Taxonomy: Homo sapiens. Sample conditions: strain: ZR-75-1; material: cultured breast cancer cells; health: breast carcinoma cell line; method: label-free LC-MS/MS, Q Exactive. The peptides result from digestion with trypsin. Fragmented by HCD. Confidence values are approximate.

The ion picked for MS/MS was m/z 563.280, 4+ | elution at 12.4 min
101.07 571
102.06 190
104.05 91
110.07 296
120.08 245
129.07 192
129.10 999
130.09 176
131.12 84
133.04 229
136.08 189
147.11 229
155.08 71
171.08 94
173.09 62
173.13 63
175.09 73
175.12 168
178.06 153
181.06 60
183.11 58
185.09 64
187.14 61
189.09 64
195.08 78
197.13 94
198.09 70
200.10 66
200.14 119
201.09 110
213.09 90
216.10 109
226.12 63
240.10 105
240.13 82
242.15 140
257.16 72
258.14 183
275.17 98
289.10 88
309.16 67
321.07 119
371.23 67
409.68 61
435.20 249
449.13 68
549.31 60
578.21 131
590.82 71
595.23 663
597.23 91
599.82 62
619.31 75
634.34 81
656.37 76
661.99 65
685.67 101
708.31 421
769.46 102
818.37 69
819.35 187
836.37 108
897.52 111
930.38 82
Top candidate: AKNKDVLQAETSQQLC[Carbamidomethyl]C[Carbamidomethyl]QK via the M+1 peak
Posterior probability: 0.90
Chemical formula: C91H157N29O33S2
Calculated monoisotopic mass: 2248.0940 Da
Share of listed intensity explained: 58%
Protein: Sorting nexin-6 (SNX6, Q9UNH7)
Location: 332-350
Order not fixed by the main ion series: A1-K2, N3-V6, A9-E10, S12-Q13
Fragment assignments:
  101.07 Imm-Q
  102.06 Imm-E
  129.10 y1-H2O
  130.09 y1-NH3
  133.04 Imm-C(cam)
  147.11 y1
  183.11 b2-NH3
  200.14 b2
  257.16 b7+++
  258.14 y2-NH3
  275.17 y2
  435.20 y3
  449.13 int. C[Carbamidomethyl]C[Carbamidomethyl]Q
  549.31 b10++
  578.21 y4-NH3
  590.82 b11-H2O++
  595.23 y4
  599.82 b11++
  634.34 b12-H2O++
  656.37 b6
  708.31 y5
  769.46 b7
  819.35 y6-NH3
  836.37 y6
  897.52 b8